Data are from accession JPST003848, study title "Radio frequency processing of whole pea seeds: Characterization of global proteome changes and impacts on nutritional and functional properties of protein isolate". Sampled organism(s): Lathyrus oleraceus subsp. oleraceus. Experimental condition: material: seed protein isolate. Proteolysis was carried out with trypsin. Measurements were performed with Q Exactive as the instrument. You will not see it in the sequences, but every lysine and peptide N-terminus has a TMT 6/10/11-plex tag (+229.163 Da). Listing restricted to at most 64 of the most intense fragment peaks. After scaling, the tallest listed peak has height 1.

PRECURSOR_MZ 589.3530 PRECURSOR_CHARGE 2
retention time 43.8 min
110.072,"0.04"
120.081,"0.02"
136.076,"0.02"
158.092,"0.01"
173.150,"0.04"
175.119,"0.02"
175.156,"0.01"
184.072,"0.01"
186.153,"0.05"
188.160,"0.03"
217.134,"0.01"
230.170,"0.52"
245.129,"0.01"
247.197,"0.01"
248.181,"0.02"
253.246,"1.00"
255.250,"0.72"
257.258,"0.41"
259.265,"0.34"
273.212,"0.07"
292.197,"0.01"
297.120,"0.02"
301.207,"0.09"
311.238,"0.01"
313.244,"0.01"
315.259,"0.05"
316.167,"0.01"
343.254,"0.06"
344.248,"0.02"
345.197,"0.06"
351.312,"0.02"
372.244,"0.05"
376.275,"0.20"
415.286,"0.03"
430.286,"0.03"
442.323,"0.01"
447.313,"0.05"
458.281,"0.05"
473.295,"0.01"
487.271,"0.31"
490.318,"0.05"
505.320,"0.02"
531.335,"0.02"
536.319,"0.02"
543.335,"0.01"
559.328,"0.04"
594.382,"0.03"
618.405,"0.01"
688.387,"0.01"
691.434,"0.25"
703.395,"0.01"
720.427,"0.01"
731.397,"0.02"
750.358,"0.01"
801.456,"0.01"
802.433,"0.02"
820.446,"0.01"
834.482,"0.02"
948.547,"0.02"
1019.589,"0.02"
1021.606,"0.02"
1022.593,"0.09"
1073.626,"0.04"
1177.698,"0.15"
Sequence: AADPFAK (high, 99%)
Modifications: only the fixed ones; Chemical formula: C49[13C]8H90N10[15N]2O14; Theoretical neutral mass: 1176.6909 Da; Explained intensity: 34%; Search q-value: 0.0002; Precursor neutral mass: 1176.691 Da; Order taken from the database: none
Peak labels: whole tag 230.17; b3 487.27; y4 691.43; y1 376.28; precursor 1177.70; b1 301.21; a1 273.21; b2 372.24; y2 447.31; y3 594.38; y2-17 430.29; b5 731.40; b6 802.43; a2 344.25; imm. F 120.08; int(PFA) 316.17; a5 703.40